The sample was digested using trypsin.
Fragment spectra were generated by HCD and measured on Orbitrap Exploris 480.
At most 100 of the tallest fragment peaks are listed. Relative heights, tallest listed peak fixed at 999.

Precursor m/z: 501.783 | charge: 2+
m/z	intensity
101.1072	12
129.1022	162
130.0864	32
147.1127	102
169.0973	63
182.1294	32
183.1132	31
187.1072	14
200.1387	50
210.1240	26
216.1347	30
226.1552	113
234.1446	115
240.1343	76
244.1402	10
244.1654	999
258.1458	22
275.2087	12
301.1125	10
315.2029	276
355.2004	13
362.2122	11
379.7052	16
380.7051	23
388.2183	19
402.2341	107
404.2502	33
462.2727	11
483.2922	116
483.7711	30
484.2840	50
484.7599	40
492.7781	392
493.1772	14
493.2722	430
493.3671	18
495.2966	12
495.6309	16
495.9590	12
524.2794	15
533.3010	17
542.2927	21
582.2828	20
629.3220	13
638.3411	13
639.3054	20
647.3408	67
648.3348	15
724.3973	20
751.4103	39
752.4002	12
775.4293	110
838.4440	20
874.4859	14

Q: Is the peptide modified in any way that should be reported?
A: No.

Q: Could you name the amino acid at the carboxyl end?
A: Lysine (K)

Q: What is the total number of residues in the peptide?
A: Length: 9 residues.

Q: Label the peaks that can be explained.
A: 493.27 p-NH3++, 492.78 p-H2O++, 129.10 y(1)-H2O, 234.14 y(2), 775.43 y(7), 147.11 y(1), 647.34 y(6), 200.14 a(2), 751.41 b(7)-H2O, 404.25 y(4), 130.09 y(1)-NH3, 216.13 y(2)-H2O, 210.12 b(2)-H2O, 258.15 y(5)-H2O++, 838.44 b(8)-H2O, 639.31 b(6)-NH3, 582.28 b(5)-NH3, 388.22 y(7)++, 379.71 y(7)-NH3++, 629.32 y(6)-H2O, 752.40 b(7)-NH3, 101.11 Imm-K, 301.11 internal NEG

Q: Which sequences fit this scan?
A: QVKNEGISK, probability 0.99

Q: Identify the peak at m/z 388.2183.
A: m/z 388.2183 is labelled y(7)++, which refers to the last 7 residues (KNEGISK), charge 2+.